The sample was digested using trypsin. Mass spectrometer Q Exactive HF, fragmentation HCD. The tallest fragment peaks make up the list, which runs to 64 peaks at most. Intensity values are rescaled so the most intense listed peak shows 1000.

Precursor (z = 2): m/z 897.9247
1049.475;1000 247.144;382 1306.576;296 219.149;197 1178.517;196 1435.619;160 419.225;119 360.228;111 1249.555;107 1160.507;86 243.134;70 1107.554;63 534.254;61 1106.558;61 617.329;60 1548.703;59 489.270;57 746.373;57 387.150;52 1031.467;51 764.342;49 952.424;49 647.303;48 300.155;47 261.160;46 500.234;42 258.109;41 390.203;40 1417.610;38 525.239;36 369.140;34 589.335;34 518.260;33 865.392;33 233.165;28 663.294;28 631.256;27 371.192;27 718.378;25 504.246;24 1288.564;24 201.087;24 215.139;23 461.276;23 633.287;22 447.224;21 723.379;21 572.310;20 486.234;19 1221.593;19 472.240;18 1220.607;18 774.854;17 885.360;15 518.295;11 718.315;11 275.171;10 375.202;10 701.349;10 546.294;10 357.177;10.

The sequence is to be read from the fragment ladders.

The 2+ precursor at m/z 897.9247 corresponds to a neutral mass of 1793.835 Da.

Reading the y ions from the C-terminus, with water plus a proton (19.018) as the start:
y2 275.171: +256.153 = a gap that may be K + Q (this step gives no order)
y4 419.225: +144.054 = a gap that may be G + S (this step gives no order)
y5 534.254: +115.029 = D
y6 663.294: +129.040 = E
y7 764.342: +101.048 = T
y8 865.392: +101.050 = T
y9 952.424: +87.032 = S
y10 1049.475: +97.051 = P
y11 1178.517: +129.042 = E
y12 1249.555: +71.038 = A
y13 1306.576: +57.021 = G
y14 1435.619: +129.043 = E
y15 1548.703: +113.084 = L/I
Step from the last y ion to MH+: 246.14 = a gap that may be F + V (this step gives no order)

Starting from a proton (1.007), the b series reads from the N-terminus:
b2 247.144: +246.137 = a gap that may be F + V (this step gives no order)
b3 360.228: +113.084 = L/I
b4 489.270: +129.042 = E
b5 546.294: +57.024 = G
b6 617.329: +71.035 = A
b7 746.373: +129.044 = E

From these steps alone: [gap 246.137]LEGAEPSTTED[gap 144.054][gap 256.153]. L is written for L/I.

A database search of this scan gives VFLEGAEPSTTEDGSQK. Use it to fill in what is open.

246.137 Da is VF, whose residues add up to 246.137.
144.054 Da is GS, whose residues add up to 144.053.
256.153 Da is QK, whose residues add up to 256.154.
Peptide mass: 1793.832 Da (calculated).

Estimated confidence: 99%
Annotated peaks:
m/z 201.087: int AE
m/z 215.139: int LE-CO
m/z 219.149: a2
m/z 233.165: int FL-CO
m/z 243.134: int LE
m/z 247.144: b2
m/z 258.109: int EGA
m/z 261.160: int FL
m/z 275.171: y2
m/z 300.155: int LEG
m/z 360.228: b3
m/z 371.192: int LEGA
m/z 387.150: int EGAE
m/z 390.203: int FLE
m/z 419.225: y4
m/z 447.224: int FLEG
m/z 461.276: a4
m/z 489.270: b4
m/z 518.295: a5
m/z 525.239: y10²⁺
m/z 534.254: y5
m/z 546.294: b5
m/z 589.335: a6
m/z 617.329: b6
m/z 631.256: int PSTTED
m/z 663.294: y6
m/z 718.315: y14²⁺
m/z 718.378: a7
m/z 746.373: b7
m/z 764.342: y7
m/z 774.854: y15²⁺
m/z 865.392: y8
m/z 952.424: y9
m/z 1031.467: y10-H2O
m/z 1049.475: y10
m/z 1160.507: y11-H2O
m/z 1178.517: y11
m/z 1249.555: y12
m/z 1288.564: y13-H2O
m/z 1306.576: y13
m/z 1417.610: y14-H2O
m/z 1435.619: y14
m/z 1548.703: y15